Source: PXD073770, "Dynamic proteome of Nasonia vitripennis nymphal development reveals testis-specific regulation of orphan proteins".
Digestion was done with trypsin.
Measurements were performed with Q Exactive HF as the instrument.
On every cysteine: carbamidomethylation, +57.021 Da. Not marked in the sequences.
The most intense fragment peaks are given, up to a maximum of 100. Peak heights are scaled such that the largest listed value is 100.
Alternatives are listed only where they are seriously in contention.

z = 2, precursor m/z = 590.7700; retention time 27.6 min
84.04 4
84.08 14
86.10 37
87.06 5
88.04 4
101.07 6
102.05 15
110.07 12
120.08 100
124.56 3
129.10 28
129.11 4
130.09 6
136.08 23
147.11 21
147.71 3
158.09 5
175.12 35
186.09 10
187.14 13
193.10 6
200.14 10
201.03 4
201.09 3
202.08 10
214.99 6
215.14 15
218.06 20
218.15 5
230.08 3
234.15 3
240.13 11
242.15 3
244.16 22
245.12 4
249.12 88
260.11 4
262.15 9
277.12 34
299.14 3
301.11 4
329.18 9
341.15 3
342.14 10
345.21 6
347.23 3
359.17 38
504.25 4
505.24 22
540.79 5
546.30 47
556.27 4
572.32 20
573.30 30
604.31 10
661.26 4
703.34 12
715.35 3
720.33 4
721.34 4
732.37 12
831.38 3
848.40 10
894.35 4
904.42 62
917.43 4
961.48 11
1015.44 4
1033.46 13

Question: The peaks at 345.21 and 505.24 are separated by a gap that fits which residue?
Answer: The interval measures 160.03 and matches cysteine (C) with carbamidomethylation, residue mass 160.03.

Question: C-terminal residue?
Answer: Lysine, symbol K.

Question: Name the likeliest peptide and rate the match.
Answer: FEGDQVCTPK
Confidence in the match: 0.99

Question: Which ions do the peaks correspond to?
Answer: imm E-18 (84.04), imm K-17 (84.08), imm D (88.04), imm Q (101.07), imm E (102.05), imm F (120.08), y1-18 (129.10), y1-17 (130.09), y1 (147.11), y2 (244.16), a2 (249.12), int(VC) (260.11), b2 (277.12), int(GDQ) (301.11), y3 (345.21), y4 (505.24), y5 (604.31), y6 (732.37), y8 (904.42), y9-18 (1015.44), y9 (1033.46)

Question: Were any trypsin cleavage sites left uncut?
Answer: None.

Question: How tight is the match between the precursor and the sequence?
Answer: Computed m/z 590.7688, giving +2.1 ppm error.